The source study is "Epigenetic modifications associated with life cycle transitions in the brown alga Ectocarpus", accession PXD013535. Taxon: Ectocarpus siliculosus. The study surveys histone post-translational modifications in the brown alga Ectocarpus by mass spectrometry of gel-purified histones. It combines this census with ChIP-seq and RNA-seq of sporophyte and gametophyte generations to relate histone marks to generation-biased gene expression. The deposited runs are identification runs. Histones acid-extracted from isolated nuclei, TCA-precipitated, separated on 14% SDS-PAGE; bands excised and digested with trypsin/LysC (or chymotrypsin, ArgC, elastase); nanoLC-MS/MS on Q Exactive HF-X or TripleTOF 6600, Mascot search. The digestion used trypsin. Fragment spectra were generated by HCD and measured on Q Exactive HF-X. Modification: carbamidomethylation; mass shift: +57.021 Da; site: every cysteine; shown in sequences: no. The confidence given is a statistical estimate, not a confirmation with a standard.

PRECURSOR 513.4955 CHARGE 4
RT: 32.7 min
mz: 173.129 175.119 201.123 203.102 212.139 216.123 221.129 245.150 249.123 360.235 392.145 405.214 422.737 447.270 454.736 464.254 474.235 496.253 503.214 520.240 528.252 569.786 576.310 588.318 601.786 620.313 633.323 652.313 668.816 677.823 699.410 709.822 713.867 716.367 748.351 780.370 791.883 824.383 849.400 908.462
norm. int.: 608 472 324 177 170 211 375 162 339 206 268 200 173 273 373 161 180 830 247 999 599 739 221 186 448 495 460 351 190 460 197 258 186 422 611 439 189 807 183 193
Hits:
- KFEDIDTFM(+15.99)KGM(+15.99)ESGKR (prob. 99%)
Mods: oxidation on M9 and oxidation on M12 | Calculated mass: 2049.9500 Da | Explained intensity: 74% | Bonds covered: 12 of 16 | Protein's organism: Ectocarpus siliculosus | Observed mass: 2049.953 Da
Explained peaks:
| m/z | ion |
|---|---|
| 175.119 | y1 |
| 221.129 | internal TF-CO |
| 249.123 | internal TF |
| 360.235 | y3 |
| 392.145 | internal FED |
| 405.214 | b3 |
| 422.737 | y8-CH4SO 2+ |
| 447.270 | y4 |
| 454.736 | y8 2+ |
| 496.253 | y9-CH4SO 2+ |
| 503.214 | b4-NH3 |
| 520.240 | b4 |
| 528.252 | y9 2+ |
| 569.786 | y10-CH4SO 2+ |
| 576.310 | y5 |
| 601.786 | y10 2+ |
| 620.313 | y11-CH4SO 2+ |
| 633.323 | b5 |
| 652.313 | y11 2+ |
| 677.823 | y12-CH4SO 2+ |
| 709.822 | y12 2+ |
| 716.367 | y7-CH4SO |
| 748.351 | b6 |
| 780.370 | y7 |
| 849.400 | b7 |
| 908.462 | y8 |